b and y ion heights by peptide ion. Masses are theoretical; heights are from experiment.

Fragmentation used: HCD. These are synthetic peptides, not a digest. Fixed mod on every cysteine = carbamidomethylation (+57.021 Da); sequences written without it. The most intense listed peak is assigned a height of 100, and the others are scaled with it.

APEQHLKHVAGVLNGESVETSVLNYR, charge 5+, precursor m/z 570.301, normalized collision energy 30
1) 169.097|3.00 "b(2)+"
2) 175.119|6.00 "y(1)+"
3) 283.158|6.00 "y(4)++"
4) 298.140|3.00 "b(3)+"
5) 332.692|2.00 "y(5)++"
6) 338.182|10.00 "y(2)+"
7) 423.235|5.00 "b(12)+++"
8) 426.198|1.00 "b(4)+"
9) 452.225|50.98 "y(3)+"
10) 460.930|2.00 "b(13)+++"
11) 498.944|2.00 "b(14)+++"
12) 517.951|3.00 "b(15)+++"
13) 520.785|6.00 "b(9)++"
14) 556.304|5.00 "b(10)++"
15) 560.965|3.00 "b(16)+++"
16) 563.257|3.00 "b(5)+"
17) 565.309|100.00 "y(4)+"
18) 584.304|13.00 "y(10)++"
19) 584.815|18.01 "b(11)++"
20) 589.976|3.00 "b(17)+++"
21) 634.349|52.98 "b(12)++"
22) 664.378|28.00 "y(5)+"
23) 676.341|6.00 "b(6)+"
24) 690.891|29.00 "b(13)++"
25) 747.912|9.00 "b(14)++"
26) 751.410|28.00 "y(6)+"
27) 776.423|10.00 "b(15)++"
28) 804.436|2.00 "b(7)+"
29) 840.944|11.00 "b(16)++"
30) 852.457|27.00 "y(7)+"
31) 884.460|12.00 "b(17)++"
32) 933.995|5.00 "b(18)++"
33) 981.500|18.01 "y(8)+"
34) 998.516|3.00 "b(19)++"
35) 1040.564|3.00 "b(9)+"
36) 1167.600|3.00 "y(10)+"
37) 1168.622|2.00 "b(11)+"
38) 1267.691|1.00 "b(12)+"

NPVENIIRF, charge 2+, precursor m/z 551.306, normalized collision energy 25
1) 166.086|8.00 "y(1)+"
2) 212.103|21.00 "b(2)+"
3) 311.171|33.01 "b(3)+"
4) 322.187|29.00 "y(2)+"
5) 435.271|30.00 "y(3)+"
6) 440.214|14.00 "b(4)+"
7) 445.758|8.00 "y(7)++"
8) 468.767|27.00 "b(8)++"
9) 494.285|100.00 "y(8)++"
10) 548.355|18.99 "y(4)+"
11) 554.257|4.00 "b(5)+"
12) 662.398|41.99 "y(5)+"
13) 667.341|7.00 "b(6)+"
14) 780.425|3.00 "b(7)+"
15) 791.441|87.01 "y(6)+"
16) 890.509|32.01 "y(7)+"
17) 987.562|3.00 "y(8)+"

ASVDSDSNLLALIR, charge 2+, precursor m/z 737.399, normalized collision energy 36
1) 159.076|29.00 "b(2)+"
2) 175.119|40.99 "y(1)+"
3) 288.203|23.00 "y(2)+"
4) 373.172|7.00 "b(4)+"
5) 401.287|30.00 "y(3)+"
6) 472.324|48.00 "y(4)+"
7) 585.408|56.01 "y(5)+"
8) 698.492|38.99 "y(6)+"
9) 812.535|32.01 "y(7)+"
10) 899.567|87.01 "y(8)+"
11) 1014.594|49.00 "y(9)+"
12) 1101.626|93.99 "y(10)+"
13) 1216.653|100.00 "y(11)+"
14) 1315.722|10.00 "y(12)+"

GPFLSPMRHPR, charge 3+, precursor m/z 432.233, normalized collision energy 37
1) 155.081|46.00 "b(2)+"
2) 175.119|24.00 "y(1)+"
3) 272.172|21.00 "y(2)+"
4) 302.150|6.00 "b(3)+"
5) 348.690|1.00 "y(5)++"
6) 397.216|21.00 "y(6)++"
7) 409.231|17.00 "y(3)+"
8) 440.732|43.99 "y(7)++"
9) 497.274|62.99 "y(8)++"
10) 502.266|1.00 "b(5)+"
11) 570.808|100.00 "y(9)++"
12) 619.335|3.00 "y(10)++"
13) 793.425|4.00 "y(6)+"
14) 880.457|3.00 "y(7)+"

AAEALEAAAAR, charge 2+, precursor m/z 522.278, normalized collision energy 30
1) 143.081|39.99 "b(2)+"
2) 175.119|6.00 "y(1)+"
3) 246.156|6.00 "y(2)+"
4) 272.124|40.99 "b(3)+"
5) 317.193|13.00 "y(3)+"
6) 343.161|29.00 "b(4)+"
7) 351.201|3.00 "y(7)++"
8) 388.230|25.00 "y(4)+"
9) 451.241|1.00 "y(9)++"
10) 456.245|9.00 "b(5)+"
11) 459.267|56.01 "y(5)+"
12) 585.288|4.00 "b(6)+"
13) 588.310|100.00 "y(6)+"
14) 656.325|2.00 "b(7)+"
15) 701.394|64.99 "y(7)+"
16) 772.431|54.00 "y(8)+"
17) 901.474|22.00 "y(9)+"
18) 972.511|1.00 "y(10)+"

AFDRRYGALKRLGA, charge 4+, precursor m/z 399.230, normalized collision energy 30
1) 147.076|12.00 "y(2)+"
2) 219.113|8.00 "b(2)+"
3) 260.160|2.00 "y(3)+"
4) 272.682|6.00 "y(5)++"
5) 289.480|2.00 "b(7)+++"
6) 323.675|8.00 "b(5)++"
7) 329.224|6.00 "y(6)++"
8) 334.140|8.00 "b(3)+"
9) 368.893|2.00 "y(10)+++"
10) 393.253|4.00 "y(8)++"
11) 416.262|54.00 "y(4)+"
12) 420.926|64.01 "y(11)+++"
13) 433.717|22.00 "b(7)++"
14) 445.586|36.01 "b(11)+++"
15) 459.269|16.00 "y(12)+++"
16) 469.236|64.01 "b(8)++"
17) 483.281|10.00 "b(12)+++"
18) 502.288|28.00 "b(13)+++"
19) 508.292|100.00 "y(13)+++"
20) 525.778|16.00 "b(9)++"
21) 544.357|41.99 "y(5)+"
22) 589.825|6.00 "b(10)++"
23) 657.441|6.00 "y(6)+"

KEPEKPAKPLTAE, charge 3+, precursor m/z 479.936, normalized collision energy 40
1) 148.060|100.00 "y(1)+"
2) 219.098|36.75 "y(2)+"
3) 258.145|20.40 "b(2)+"
4) 320.145|6.12 "y(3)+"
5) 355.198|38.76 "b(3)+"
6) 365.211|4.08 "y(7)++"
7) 413.737|8.17 "y(8)++"
8) 484.240|10.20 "b(4)+"
9) 530.282|22.45 "y(5)+"
10) 612.335|6.12 "b(5)+"
11) 658.377|6.12 "y(6)+"
12) 729.414|4.08 "y(7)+"
13) 826.467|12.24 "y(8)+"